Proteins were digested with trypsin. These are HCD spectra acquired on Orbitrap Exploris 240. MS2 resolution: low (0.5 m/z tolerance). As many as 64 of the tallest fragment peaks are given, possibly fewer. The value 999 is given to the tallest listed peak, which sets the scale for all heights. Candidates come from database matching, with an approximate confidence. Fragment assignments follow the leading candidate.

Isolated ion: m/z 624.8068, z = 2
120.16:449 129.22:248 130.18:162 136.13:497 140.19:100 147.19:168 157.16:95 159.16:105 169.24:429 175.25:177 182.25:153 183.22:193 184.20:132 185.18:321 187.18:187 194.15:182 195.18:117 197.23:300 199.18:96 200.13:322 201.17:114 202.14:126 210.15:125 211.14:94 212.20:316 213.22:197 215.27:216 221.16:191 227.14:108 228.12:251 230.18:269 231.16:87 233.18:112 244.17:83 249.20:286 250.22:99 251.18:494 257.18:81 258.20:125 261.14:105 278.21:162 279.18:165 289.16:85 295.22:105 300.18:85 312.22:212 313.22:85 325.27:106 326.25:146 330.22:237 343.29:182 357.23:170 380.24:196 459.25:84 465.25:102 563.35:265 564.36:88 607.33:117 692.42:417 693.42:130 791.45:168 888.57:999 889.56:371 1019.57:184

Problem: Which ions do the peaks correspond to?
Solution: y(1) +R = 175.25, y(5) = 563.35, y(6) +E = 692.42, y(7) +V = 791.45, y(8) +P = 888.57, y(9) +M = 1019.57, b(2) +QT = 230.18, y(1)-H2O = 157.16, y(2)-NH3 = 289.16, y(4)-NH3 = 459.25, b(2)-H2O = 212.20, b(3)-H2O = 343.29, a(2) = 202.14, y(5) isotope = 564.36, y(6) isotope = 693.42, y(8) isotope = 889.56

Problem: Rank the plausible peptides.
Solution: QTMPVESAVMR
Match confidence: almost certain, 99%